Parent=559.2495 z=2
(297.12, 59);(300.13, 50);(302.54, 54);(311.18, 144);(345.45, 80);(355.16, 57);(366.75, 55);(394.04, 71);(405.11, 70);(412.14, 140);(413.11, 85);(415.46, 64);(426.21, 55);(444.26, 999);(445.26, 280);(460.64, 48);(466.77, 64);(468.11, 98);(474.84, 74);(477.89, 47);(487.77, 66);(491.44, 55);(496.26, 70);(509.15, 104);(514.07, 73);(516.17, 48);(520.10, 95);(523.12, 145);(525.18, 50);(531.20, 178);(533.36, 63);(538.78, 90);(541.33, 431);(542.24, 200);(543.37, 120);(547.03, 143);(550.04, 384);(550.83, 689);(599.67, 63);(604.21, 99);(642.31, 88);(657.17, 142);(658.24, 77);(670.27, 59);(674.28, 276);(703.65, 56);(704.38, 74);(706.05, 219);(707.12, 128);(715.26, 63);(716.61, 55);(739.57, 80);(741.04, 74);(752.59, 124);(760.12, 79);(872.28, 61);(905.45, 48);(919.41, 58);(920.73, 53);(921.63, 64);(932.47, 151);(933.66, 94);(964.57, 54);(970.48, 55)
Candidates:
1) [-17.0265]-QADNFDPTAR | 90%
Mods: cyclisation to pyroglutamate on the N-terminus | Molecular formula: C47H68N14O18 | Error: +0.8 ppm | Explained intensity: 38% | Bond coverage: 4 of 9 | Protein: Ribulose bisphosphate carboxylase/oxygenase activase, chloroplastic (KP509_28G002100, A0A8T2RAF7) | Position in protein: 525-534 | Measured neutral mass: 1116.484 Da
Labelled peaks:
y4 444.26
b5-H2O or y5-H2O 541.33
precursor-H2O++ 550.04
y4 M+1 445.26
b6 674.28
b6-NH3 657.17
b4 412.14
y8++ 468.11
b6-NH3 M+1 658.24
b4-H2O 394.04
b8 872.28
y4-H2O 426.21

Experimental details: In terms of species, the sample is from Ceratopteris richardii. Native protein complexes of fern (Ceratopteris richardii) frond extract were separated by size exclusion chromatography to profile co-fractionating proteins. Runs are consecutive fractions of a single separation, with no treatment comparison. Frozen fronds powdered, extracted in Tris/NaCl/NP40 buffer, fractionated by SEC (BioSep SEC-s4000), SP3 bead digestion with trypsin, C18 desalting, Orbitrap Fusion data-dependent CID, 75 min gradient. Sample conditions: run type: fraction series; material: frond extract; extract: native extract, size exclusion chromatography. Digestion of the proteins employed trypsin. The mass spectrometer was Orbitrap Fusion. Fragment tolerance: 0.5 m/z.